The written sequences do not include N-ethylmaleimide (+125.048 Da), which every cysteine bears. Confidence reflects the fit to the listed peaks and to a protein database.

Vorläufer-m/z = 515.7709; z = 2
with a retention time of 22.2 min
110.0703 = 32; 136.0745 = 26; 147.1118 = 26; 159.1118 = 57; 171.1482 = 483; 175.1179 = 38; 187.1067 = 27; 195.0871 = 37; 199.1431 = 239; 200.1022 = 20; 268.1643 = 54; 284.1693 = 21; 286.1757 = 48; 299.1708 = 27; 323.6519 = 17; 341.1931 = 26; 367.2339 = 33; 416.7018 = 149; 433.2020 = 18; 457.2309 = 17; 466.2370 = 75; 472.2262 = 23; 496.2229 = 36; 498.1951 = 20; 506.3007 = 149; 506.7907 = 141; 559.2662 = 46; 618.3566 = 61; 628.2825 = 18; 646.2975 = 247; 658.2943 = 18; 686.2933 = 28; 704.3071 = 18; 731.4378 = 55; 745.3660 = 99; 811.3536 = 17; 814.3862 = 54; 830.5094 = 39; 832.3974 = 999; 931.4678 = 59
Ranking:
- VVSVSSMGHK 99%
Elemental formula: C43H75N13O14S
Calculated monoisotopic mass: 1029.5277 Da
Explained intensity: 80%
Backbone bonds with an ion: 8 of 9
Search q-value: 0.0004
Stretches of unproven order: S6-M7
Peak annotations: immonium H 110.0703; y1 147.1118; internal-VS-CO 159.1118; a2 171.1482; internal-VS 187.1067; internal-GH 195.0871; b2 199.1431; b3-H2O 268.1643; y2 284.1693; b3 286.1757; y6(2+) 323.6519; y3 341.1931; b4-H2O 367.2339; y8(2+) 416.7018; y9-H2O(2+) 457.2309; y9(2+) 466.2370; y5 559.2662; y6-H2O 628.2825; y6 646.2975; y7 745.3660; y8-H2O 814.3862; y8 832.3974; y9 931.4678
Looks chimeric with: QAVISEVRK [z=2] - b2 200.1022; b3 299.1708; y5 618.3566; y6 731.4378; y7 830.5094

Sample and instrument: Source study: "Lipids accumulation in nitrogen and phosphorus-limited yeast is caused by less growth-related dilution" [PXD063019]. Species listed for the study: Yarrowia lipolytica and Rhodotorula toruloides. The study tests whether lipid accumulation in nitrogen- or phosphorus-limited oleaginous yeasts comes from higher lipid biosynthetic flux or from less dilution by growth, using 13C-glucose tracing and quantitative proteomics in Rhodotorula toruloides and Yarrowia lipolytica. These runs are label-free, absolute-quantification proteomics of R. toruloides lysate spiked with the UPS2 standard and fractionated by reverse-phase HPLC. Experimental condition: strain: IFO0880; material: cells; method: label-free data-dependent acquisition, Orbitrap Fusion Lumos. Proteins were subjected to digestion with trypsin. Fragmentation | HCD.